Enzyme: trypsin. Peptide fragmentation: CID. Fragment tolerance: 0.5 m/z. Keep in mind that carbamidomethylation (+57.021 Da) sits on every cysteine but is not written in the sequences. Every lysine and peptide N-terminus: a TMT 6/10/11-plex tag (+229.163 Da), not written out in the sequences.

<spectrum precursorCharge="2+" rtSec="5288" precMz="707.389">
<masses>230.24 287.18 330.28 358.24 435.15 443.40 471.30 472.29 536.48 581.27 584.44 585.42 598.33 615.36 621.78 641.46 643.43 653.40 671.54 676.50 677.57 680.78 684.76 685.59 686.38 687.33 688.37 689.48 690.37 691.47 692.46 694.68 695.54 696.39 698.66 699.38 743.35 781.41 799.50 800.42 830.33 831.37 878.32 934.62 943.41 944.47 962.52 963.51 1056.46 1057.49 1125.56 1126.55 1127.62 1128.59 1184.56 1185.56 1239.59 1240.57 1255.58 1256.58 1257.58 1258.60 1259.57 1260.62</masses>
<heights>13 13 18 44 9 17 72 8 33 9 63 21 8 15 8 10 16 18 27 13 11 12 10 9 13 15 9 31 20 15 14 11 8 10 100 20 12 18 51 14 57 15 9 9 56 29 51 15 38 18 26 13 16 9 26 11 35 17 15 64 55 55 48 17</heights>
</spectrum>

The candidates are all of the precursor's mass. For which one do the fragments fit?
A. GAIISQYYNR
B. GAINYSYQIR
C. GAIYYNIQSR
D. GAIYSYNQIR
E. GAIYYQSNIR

(A)

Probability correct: 0.99
What each peak is: 287.18 = b1+, 330.28 = a2+, 358.24 = b2+, 435.15 = y3-NH3+, 443.40 = a3+, 471.30 = b3+, 584.44 = b4+, 585.42 = b4+ isotope, 615.36 = y4+, 643.43 = a5+, 653.40 = b5-H2O+, 671.54 = b5+, 698.66 = parent-H2O++, 743.35 = y5+, 781.41 = b6-H2O+, 799.50 = b6+, 800.42 = b6+ isotope, 830.33 = y6+, 831.37 = y6+ isotope, 943.41 = y7+, 962.52 = b7+, 963.51 = b7+ isotope, 1056.46 = y8+, 1057.49 = y8+ isotope, 1125.56 = b8+, 1126.55 = b8+ isotope, 1127.62 = y9+, 1128.59 = y9+ isotope, 1239.59 = b9+, 1240.57 = b9+ isotope